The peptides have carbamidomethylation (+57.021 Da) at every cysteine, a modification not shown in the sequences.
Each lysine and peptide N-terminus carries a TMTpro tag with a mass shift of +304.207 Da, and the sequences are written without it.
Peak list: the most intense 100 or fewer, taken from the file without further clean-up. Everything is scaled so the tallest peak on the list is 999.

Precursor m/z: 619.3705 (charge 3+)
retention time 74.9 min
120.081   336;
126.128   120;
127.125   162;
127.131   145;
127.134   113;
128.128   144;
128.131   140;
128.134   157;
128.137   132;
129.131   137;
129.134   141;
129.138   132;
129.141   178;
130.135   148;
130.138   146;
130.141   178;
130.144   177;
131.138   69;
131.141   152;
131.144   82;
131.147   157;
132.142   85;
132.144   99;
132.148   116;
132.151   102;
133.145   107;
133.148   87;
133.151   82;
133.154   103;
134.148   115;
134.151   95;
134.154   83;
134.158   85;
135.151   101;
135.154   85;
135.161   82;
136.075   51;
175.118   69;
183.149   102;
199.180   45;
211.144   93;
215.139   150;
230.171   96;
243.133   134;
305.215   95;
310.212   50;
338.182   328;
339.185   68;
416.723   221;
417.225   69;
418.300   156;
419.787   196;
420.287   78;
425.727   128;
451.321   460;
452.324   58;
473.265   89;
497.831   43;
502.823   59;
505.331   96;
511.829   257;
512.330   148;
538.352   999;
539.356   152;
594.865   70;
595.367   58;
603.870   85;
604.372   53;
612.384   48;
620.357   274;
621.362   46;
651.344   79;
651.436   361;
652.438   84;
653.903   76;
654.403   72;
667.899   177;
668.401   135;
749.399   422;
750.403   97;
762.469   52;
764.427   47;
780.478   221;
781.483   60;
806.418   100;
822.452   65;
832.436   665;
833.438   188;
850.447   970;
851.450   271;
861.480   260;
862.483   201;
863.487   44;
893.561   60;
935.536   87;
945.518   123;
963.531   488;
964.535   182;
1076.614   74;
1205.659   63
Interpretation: LSDETLLEISK (confidence 90%)
Elemental formula: C70[13C]14H144N14[15N]4O27
Share of listed intensity explained: 72%
Bonds covered: 9 of 10
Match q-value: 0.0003
From protein: Hexokinase-2 (HK2, P52789)
Residues: 31-41
Taxon: Homo sapiens
Precursor neutral mass: 1855.090 Da
Residues the ladder does not order: D3-E4
Annotation: 538.35 y2, 850.45 b5, 832.44 b5-H2O, 963.53 b6, 451.32 y1, 749.40 b4, 651.44 y3, 851.45 b5+i, 780.48 y4, 833.44 b5-H2O+i, 964.54 b6+i, 130.14 reporter, 129.14 reporter, 130.14 reporter, 127.13 reporter, 128.13 reporter, 131.15 reporter, 418.30 b1, 131.14 reporter, 539.36 y2+i, 215.14 TL internal, 130.14 reporter, 130.14 reporter, 127.13 reporter, 128.13 reporter, 129.13 reporter, 128.13 reporter, 129.13 reporter, 243.13 LE internal, 129.14 reporter, 128.14 reporter, 945.52 b6-H2O, 126.13 reporter, 132.15 reporter, 134.15 reporter, 127.13 reporter, 133.15 reporter, 133.15 reporter, 132.15 reporter, 135.15 reporter, 132.14 reporter, 750.40 b4+i, 505.33 b2, 134.15 reporter, 305.22 tag ion, 133.15 reporter, 935.54 a6, 134.16 reporter, 132.14 reporter, 135.15 reporter, 652.44 y3+i, 134.15 reporter, 131.14 reporter, 133.15 reporter, 135.16 reporter, 1076.61 b7, 131.14 reporter, 822.45 a5, 1205.66 b8, 893.56 y5, 781.48 y4+i, 452.32 y1+i, 762.47 y4-H2O

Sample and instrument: The sample derives from Homo sapiens. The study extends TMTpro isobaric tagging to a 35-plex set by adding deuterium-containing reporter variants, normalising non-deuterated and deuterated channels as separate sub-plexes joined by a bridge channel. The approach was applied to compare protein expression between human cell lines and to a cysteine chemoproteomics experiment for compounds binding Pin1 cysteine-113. Proteins were subjected to digestion with trypsin. The fragments were produced by HCD.